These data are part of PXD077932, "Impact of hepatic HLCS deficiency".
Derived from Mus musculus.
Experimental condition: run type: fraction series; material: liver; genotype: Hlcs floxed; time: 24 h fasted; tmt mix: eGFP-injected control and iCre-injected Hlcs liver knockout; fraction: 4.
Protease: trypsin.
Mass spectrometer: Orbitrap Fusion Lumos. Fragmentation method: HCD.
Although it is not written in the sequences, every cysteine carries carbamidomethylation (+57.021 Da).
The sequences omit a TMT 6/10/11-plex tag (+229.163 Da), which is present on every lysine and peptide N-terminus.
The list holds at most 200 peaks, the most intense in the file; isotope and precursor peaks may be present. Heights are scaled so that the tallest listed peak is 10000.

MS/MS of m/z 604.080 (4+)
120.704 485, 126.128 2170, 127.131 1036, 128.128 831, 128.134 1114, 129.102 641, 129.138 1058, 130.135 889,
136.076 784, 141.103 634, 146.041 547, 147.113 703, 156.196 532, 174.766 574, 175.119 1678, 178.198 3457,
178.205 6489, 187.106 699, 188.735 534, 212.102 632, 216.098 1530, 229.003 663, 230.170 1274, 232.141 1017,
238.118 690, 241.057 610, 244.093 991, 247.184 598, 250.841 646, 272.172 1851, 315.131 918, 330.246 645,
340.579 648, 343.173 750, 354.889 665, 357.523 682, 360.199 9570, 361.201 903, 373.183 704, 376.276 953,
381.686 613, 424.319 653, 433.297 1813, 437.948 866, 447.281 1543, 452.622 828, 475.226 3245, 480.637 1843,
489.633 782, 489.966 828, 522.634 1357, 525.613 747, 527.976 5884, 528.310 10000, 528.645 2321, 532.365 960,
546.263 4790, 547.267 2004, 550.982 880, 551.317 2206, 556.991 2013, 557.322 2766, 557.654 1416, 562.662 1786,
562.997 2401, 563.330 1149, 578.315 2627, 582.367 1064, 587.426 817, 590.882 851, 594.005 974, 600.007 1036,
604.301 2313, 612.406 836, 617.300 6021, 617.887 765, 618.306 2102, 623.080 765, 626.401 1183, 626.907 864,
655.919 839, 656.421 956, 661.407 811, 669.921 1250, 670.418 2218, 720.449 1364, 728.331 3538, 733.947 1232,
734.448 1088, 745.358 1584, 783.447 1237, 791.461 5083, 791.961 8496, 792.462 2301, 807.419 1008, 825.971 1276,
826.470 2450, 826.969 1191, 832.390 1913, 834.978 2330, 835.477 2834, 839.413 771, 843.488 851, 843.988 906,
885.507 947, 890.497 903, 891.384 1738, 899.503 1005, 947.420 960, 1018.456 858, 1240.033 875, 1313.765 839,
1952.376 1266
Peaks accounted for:
mz,ion
175.119,y1 +R
232.141,y2 +G
360.199,y4 +GA
475.226,y5 +D
238.118,y5^2+
546.263,y6 +A
617.300,y7 +A
745.358,y8 +Q
373.183,y8^2+
832.390,y9 +S
947.420,y10 +D
587.426,b1 +K
590.882,b7^2+
626.401,b8^2+ +A
669.921,b9^2+ +S
733.947,b10^2+ +Q
489.633,b10^3+
791.461,b11^2+ +D
527.976,b11^3+
834.978,b12^2+ +S
556.991,b12^3+
343.173,y4-NH3
728.331,y8-NH3
582.367,b7-NH3^2+
617.887,b8-NH3^2+
661.407,b9-NH3^2+
825.971,b12-H2O^2+
826.470,b12-NH3^2+
890.497,b13-NH3^2+
216.098,int(SQ)
244.093,int(QD)
315.131,int(AADG)
230.170,whole tag
126.128,reporter ion
127.131,reporter ion
128.128,reporter ion
128.134,reporter ion
129.138,reporter ion
130.135,reporter ion
361.201,y4 M+1
489.966,b10^3+ M+1
528.310,b11^3+ M+1
528.645,b11^3+ M+2
547.267,y6 M+1
557.322,b12^3+ M+1
557.654,b12^3+ M+2
618.306,y7 M+1
626.907,b8^2+ M+1
734.448,b10^2+ M+1
791.961,b11^2+ M+1
792.462,b11^2+ M+2
826.969,b12-NH3^2+ M+1
835.477,b12^2+ M+1
First choice: KPTRPAAASQDSQAADGAGR (prob. 99%)
Modifications: only the fixed ones; Theoretical neutral mass: 2412.2875 Da; Matched intensity: 62%; Cleavages seen: 13 of 19; Protein: KN motif and ankyrin repeat domain-containing protein 2 (Kank2, Q8BX02); Residues: 452-471; Order not fixed by the main ion series: P2-A7, G17-A18